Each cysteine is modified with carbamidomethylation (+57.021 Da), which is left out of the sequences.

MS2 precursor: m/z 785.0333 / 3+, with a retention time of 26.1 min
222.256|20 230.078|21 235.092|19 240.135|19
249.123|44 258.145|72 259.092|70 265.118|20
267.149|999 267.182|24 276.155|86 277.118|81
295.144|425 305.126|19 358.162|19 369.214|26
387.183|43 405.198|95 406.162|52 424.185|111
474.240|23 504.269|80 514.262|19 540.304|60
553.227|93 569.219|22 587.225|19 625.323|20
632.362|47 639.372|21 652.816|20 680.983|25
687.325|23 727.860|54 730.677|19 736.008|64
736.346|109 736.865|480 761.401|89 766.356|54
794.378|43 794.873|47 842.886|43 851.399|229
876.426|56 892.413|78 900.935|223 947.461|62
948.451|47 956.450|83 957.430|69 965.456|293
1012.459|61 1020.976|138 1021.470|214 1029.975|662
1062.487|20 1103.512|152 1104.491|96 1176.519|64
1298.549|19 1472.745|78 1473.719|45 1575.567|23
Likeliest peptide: FFEEVNDPAKNDADEKVEEK [confident, 99%]
Mods: none
Formula: C102H153N25O39
Calculated mass: 2352.0758 Da
Matched intensity: 86%
Bonds covered: 16 of 19
Protein match: Very long-chain specific acyl-CoA dehydrogenase, mitochondrial (PSYICH_LOCUS4411, A0A9P0CMP5)
Protein's organism: Psylliodes chrysocephalus
Neutral mass: 2352.078 Da
Order not fixed by the main ion series: P8-A9, K10-N11, E19-K20
Marked peaks: 230.078: int ND | 249.123: int FE-CO | 258.145: y2-H2O | 259.092: int EE | 267.149: a2 | 276.155: y2 | 277.118: int FE | 295.144: b2 | 358.162: int EEV | 387.183: y3-H2O | 405.198: y3 | 406.162: int FEE | 424.185: b3 | 474.240: y8++ | 504.269: y4 | 553.227: b4 | 632.362: y5 | 652.816: y11++ | 727.860: y13-H2O++ | 736.008: y19+++ | 736.346: y19+++ M+1 | 736.865: y13++ | 761.401: y6 | 794.378: y14++ | 794.873: y14++ M+1 | 842.886: y15-NH3++ | 851.399: y15++ | 876.426: y7 | 892.413: y16-NH3++ | 900.935: y16++ | 947.461: y8 | 956.450: y17-H2O++ | 965.456: y17++ | 1020.976: y18-H2O++ | 1021.470: y18-NH3++ | 1029.975: y18++ | 1062.487: y9 | 1103.512: y19++

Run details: Sample origin: Psylliodes chrysocephalus. Sample conditions: material: whole body, adult females (pool of 4). The proteins underwent trypsin digestion. Fragmentation by HCD; spectra measured on Q Exactive.